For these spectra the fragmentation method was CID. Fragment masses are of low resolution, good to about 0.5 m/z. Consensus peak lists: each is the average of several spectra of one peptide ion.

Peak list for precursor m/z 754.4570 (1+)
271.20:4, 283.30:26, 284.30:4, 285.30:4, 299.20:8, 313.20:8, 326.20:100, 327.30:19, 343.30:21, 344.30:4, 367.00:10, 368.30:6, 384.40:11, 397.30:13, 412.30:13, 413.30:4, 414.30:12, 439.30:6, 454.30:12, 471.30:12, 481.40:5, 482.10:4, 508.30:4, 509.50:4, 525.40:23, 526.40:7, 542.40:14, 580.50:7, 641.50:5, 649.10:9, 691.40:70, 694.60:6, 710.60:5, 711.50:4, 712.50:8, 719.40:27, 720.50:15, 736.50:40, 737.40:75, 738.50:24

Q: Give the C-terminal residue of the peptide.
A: R, that is, arginine.

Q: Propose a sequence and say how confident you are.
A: IVAGAPAR, probability 99%

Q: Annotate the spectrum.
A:
326.20,y3-NH3
737.40,precursor-NH3
736.50,precursor-H2O
343.30,y3
542.40,y6
397.30,y4-NH3
412.30,b5
471.30,y5
454.30,y5-NH3
414.30,y4
384.40,a5
413.30,b5 isotope

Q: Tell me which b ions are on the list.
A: b5.

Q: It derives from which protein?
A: Glycerol dehydrogenase (gldA, P0A9S5), residues 156 to 163.

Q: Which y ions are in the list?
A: y3, y4, y5 and y6.

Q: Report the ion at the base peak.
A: It is y3-NH3 at m/z 326.20: the last 3 residues (PAR), charge 1+ after loss of ammonia.